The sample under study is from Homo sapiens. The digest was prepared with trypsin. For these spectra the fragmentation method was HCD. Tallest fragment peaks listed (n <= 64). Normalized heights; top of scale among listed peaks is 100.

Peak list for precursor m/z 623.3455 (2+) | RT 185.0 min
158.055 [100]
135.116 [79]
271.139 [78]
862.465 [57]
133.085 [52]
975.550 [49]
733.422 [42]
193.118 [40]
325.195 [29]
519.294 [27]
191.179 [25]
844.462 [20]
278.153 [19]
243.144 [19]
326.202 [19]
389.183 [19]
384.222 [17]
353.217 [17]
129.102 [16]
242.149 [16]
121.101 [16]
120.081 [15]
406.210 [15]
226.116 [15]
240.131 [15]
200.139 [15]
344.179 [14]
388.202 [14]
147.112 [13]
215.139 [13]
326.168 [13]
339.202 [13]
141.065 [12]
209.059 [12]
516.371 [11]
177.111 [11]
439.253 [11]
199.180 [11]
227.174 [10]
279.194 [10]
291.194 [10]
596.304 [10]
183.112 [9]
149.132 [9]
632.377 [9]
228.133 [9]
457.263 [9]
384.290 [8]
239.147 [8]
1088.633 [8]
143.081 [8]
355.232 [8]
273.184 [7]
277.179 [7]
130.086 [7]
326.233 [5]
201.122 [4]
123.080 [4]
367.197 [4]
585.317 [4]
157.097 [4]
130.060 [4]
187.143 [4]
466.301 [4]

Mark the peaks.
- 129.102: y1-18
- 130.060: a1
- 130.086: y1-17
- 147.112: y1
- 158.055: b1
- 187.143: int TL-28
- 199.180: int IL-28
- 215.139: int TL
- 227.174: int IL
- 242.149: int LQ
- 243.144: a2
- 271.139: b2
- 278.153: y2
- 326.168: int LET-18
- 344.179: int LET
- 355.232: int LLQ
- 367.197: b3-17
- 384.222: b3
- 388.202: y3-18
- 389.183: y3-17
- 406.210: y3
- 457.263: int ILET
- 519.294: y4
- 596.304: b5-18
- 632.377: y5
- 733.422: y6
- 844.462: y7-18
- 862.465: y7
- 975.550: y8
- 1088.633: y9

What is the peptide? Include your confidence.
[+43.0058]-NILETLLQMK, probability 99%

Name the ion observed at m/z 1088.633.
The annotation at m/z 1088.633 is y9, which stands for the last 9 residues (ILETLLQMK), charge 1+.